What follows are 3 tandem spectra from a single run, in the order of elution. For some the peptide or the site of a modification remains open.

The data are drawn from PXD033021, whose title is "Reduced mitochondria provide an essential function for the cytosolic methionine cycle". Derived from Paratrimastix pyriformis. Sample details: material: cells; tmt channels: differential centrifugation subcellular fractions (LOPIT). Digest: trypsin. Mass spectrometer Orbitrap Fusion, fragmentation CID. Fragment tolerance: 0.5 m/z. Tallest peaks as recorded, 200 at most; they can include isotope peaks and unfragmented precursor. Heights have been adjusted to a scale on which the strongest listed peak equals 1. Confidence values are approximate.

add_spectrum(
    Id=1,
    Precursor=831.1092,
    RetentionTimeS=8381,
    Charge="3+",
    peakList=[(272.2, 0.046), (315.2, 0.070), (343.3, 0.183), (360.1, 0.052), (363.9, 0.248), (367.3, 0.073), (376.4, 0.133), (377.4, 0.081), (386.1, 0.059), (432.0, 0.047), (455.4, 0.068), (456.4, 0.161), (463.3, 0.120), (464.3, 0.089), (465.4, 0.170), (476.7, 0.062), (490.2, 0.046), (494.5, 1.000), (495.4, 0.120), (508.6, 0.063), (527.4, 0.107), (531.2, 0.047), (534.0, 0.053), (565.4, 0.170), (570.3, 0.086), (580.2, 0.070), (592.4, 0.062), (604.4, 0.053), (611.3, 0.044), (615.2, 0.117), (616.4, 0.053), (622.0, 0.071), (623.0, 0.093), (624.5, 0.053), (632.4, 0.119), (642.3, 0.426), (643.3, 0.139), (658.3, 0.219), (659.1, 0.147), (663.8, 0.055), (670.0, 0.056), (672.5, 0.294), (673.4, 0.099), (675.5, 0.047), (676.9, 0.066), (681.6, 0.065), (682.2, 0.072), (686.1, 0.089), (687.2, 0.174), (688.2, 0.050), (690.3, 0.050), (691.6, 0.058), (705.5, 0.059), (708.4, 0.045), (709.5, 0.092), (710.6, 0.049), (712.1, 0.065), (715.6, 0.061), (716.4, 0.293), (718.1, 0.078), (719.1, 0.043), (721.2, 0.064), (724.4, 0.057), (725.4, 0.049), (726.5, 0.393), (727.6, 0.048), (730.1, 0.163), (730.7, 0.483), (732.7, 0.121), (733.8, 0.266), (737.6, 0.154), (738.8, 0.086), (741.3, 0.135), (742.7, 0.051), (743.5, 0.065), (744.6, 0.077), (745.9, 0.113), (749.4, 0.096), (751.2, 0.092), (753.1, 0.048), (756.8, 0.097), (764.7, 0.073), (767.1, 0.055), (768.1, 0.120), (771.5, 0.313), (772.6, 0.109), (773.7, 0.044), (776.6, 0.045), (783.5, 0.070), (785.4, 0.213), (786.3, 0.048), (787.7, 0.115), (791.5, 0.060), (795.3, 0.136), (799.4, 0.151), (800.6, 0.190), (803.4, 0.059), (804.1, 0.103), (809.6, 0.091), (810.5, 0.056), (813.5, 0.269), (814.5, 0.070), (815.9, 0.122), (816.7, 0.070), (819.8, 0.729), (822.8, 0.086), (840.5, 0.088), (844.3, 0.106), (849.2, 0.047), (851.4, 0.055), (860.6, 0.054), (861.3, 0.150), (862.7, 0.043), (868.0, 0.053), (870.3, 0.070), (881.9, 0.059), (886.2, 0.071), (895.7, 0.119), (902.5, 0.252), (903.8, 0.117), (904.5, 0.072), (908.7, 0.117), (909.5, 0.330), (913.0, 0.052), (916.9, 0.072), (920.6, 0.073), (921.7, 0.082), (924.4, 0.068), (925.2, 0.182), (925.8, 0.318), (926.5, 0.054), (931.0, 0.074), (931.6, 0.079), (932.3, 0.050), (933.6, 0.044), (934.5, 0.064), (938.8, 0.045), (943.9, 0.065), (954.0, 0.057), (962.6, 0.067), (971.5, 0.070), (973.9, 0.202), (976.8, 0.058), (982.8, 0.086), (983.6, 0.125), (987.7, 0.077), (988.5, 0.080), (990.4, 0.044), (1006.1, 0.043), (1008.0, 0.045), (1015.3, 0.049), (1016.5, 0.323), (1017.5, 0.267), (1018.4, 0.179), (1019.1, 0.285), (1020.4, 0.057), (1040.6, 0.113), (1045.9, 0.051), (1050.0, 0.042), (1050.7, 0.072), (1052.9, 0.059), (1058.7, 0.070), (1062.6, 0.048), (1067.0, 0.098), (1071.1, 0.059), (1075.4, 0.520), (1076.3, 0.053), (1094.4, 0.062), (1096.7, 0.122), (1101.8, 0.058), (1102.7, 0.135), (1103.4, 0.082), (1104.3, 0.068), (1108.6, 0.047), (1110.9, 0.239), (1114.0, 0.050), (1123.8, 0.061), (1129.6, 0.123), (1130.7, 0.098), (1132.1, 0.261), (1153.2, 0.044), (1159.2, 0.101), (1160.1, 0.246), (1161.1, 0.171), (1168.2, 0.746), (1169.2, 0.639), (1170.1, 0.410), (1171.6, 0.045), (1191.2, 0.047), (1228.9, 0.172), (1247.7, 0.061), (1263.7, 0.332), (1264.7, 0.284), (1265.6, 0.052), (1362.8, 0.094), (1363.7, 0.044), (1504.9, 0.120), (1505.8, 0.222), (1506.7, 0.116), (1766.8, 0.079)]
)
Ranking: {"(+229.16)-LLADEMNLVC(+57.02)DFN(+0.98)PK(+229.16)PR": 0.60, "anything else": 0.40}
Labelled peaks:
y2	272.2
b1	343.3
y4²⁺	363.9
b2	456.4
b3	527.4
b8²⁺	565.4
b9²⁺	615.2
b4-H2O	624.5
y8²⁺	632.4
b4	642.3
b4 iso1	643.3
y4-NH3	709.5
y4-NH3 iso1	710.6
y4	726.5
y4 iso1	727.6
b5	771.5
b5 iso1	772.6
y11²⁺	795.3
y12²⁺	861.3
b6	902.5
y13²⁺	925.8
y6 or a7	988.5
b7	1016.5
b7 iso1	1017.5
y16²⁺	1075.4
b15²⁺	1110.9
b8	1129.6
b8 iso1	1130.7
b16²⁺	1159.2
y8	1263.7
y8 iso1	1264.7
y9	1362.8
y9 iso1	1363.7

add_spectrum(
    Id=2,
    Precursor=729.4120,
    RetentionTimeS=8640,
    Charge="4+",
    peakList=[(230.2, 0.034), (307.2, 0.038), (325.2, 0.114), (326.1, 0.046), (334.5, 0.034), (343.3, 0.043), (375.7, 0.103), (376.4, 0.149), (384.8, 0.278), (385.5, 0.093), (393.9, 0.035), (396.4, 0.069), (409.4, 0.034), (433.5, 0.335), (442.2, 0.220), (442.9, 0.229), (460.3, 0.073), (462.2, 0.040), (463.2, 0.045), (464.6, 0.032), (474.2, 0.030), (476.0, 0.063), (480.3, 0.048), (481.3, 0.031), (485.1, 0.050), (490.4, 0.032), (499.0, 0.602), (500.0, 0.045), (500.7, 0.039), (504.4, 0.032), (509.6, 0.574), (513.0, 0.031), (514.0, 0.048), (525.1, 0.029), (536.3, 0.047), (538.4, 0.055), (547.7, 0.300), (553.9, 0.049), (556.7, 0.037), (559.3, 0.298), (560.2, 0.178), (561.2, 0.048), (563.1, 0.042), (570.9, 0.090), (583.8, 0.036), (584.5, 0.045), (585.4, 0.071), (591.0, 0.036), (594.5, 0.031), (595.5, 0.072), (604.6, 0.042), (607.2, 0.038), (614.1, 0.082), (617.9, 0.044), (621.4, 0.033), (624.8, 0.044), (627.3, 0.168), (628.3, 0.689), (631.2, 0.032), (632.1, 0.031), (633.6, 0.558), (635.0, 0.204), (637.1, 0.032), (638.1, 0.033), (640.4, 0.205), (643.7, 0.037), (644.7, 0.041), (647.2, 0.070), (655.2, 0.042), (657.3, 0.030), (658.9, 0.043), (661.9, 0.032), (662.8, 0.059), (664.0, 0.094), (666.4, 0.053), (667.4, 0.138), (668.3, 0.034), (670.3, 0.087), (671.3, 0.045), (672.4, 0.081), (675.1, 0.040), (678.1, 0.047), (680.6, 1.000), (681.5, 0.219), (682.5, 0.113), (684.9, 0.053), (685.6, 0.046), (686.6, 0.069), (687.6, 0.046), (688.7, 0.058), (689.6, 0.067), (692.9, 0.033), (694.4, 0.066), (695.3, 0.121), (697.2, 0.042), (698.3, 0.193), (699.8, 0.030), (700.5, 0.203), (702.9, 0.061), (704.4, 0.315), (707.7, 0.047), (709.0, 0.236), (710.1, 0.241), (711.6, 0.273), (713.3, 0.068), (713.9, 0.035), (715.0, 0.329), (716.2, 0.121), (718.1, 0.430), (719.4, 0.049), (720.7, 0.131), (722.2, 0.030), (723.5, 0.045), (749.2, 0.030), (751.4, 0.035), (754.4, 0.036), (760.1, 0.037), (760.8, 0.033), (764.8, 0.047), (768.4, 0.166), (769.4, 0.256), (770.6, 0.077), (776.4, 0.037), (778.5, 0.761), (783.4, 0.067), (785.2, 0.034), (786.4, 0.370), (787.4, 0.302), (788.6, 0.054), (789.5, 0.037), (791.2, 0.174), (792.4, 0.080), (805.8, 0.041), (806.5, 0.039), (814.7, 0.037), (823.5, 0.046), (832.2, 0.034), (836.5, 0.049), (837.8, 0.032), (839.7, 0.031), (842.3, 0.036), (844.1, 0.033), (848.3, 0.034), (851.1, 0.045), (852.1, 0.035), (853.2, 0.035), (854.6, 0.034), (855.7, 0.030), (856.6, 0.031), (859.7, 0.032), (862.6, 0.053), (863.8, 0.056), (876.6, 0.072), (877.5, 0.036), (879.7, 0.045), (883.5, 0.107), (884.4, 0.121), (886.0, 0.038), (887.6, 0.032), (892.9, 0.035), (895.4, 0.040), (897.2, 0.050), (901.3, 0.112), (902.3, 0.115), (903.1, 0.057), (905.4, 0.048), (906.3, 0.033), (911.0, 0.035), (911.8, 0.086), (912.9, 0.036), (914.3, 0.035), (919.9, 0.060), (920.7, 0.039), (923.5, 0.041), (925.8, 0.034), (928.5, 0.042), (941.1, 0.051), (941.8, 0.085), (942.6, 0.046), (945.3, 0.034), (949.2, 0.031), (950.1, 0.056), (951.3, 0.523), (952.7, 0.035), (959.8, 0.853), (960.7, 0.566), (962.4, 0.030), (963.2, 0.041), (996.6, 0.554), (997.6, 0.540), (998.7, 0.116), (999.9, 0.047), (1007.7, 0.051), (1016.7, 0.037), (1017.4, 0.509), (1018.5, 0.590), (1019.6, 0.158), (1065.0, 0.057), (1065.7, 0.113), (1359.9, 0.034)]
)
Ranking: {"(+229.16)-LVAATTPLPPPPAVPGSTPEPTLAFSR isolated at M+1": 0.90}
Bonds covered: 10 of 26
Stretches of unproven order: A3-T6, P9-V14, P15-T18, P19-E20, T22-L23, A24-R27
Labelled peaks:
b1	343.3
b2	442.2
y4	480.3
b5-H2O	667.4
b5-H2O iso1	668.3
y13²⁺	680.6
y6	694.4
b6-H2O	768.4
b6	786.4
y7	791.2
y7 iso1	792.4
b7	883.5
y19²⁺	959.8
b8	996.6
y9	1017.4
a9	1065.7

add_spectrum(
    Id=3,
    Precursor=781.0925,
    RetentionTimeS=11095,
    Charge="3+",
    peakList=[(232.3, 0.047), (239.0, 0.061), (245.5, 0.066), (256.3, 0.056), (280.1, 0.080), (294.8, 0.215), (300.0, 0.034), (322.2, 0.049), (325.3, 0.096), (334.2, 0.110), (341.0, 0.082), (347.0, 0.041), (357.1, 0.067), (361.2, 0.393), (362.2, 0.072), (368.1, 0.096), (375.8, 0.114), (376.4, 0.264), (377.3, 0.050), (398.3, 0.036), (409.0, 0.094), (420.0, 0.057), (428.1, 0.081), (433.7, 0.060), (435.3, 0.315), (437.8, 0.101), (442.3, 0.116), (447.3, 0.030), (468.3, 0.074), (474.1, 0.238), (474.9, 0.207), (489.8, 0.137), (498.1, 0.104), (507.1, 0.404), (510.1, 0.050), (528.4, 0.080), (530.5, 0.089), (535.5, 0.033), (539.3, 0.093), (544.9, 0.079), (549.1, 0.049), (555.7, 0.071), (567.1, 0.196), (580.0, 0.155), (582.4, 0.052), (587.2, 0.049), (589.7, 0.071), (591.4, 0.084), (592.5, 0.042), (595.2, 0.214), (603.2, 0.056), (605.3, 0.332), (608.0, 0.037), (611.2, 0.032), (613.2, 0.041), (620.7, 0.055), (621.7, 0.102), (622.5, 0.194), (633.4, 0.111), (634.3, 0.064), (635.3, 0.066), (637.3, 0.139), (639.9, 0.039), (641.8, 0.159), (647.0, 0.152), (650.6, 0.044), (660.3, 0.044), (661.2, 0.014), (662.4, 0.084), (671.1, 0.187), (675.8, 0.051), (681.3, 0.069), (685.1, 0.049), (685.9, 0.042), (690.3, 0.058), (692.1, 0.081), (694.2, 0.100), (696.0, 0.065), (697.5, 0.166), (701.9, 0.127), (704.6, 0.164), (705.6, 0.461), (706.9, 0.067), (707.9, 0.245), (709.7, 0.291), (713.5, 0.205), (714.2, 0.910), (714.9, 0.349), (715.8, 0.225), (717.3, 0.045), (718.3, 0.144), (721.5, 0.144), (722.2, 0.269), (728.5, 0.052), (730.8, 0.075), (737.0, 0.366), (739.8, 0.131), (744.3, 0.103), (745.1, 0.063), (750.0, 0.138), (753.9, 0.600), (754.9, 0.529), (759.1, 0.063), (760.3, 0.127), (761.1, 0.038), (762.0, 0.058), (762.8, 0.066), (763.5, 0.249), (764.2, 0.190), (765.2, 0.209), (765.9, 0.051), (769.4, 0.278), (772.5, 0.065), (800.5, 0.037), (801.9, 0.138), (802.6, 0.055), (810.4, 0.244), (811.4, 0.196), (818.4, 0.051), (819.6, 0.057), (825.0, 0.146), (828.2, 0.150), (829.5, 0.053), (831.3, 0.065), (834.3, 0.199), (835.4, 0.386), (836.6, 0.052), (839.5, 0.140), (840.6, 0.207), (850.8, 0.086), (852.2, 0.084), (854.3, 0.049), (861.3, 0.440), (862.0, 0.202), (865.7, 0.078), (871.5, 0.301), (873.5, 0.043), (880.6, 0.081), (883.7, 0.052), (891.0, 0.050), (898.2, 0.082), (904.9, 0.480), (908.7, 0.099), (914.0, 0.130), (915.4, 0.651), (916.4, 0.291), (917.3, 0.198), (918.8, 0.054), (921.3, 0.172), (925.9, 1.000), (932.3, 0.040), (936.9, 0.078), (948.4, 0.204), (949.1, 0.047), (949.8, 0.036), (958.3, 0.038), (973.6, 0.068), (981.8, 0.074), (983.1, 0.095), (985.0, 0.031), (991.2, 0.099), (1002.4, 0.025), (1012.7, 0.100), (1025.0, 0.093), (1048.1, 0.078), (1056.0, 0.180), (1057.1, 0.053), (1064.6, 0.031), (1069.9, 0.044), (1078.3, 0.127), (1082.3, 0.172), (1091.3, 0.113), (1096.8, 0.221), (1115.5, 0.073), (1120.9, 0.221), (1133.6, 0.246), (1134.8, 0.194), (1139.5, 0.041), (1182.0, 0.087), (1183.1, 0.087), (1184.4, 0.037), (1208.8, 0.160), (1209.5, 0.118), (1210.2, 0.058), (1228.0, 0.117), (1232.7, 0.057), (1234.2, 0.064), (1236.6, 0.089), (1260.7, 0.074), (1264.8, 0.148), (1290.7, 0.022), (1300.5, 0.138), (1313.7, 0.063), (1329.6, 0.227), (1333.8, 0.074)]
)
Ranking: {"(+229.16)-LLGGDDDPPVGQLLTFLEGR": 0.99}
Precursor error: +1.2 ppm
Bonds covered: 9 of 19
Stretches of unproven order: L1-D7, F16-L17, E18-R20
Labelled peaks:
y3	361.2
y3 iso1	362.2
y5-H2O	603.2
b10²⁺	605.3
b11²⁺	633.4
b12²⁺	697.5
y13²⁺	714.2
b13²⁺	753.9
b14²⁺	810.4
y7-NH3	818.4
y7	835.4
b15²⁺	861.3
b7	915.4
b7 iso1	916.4
y8	948.4
y10	1133.6
y10 iso1	1134.8
y11	1232.7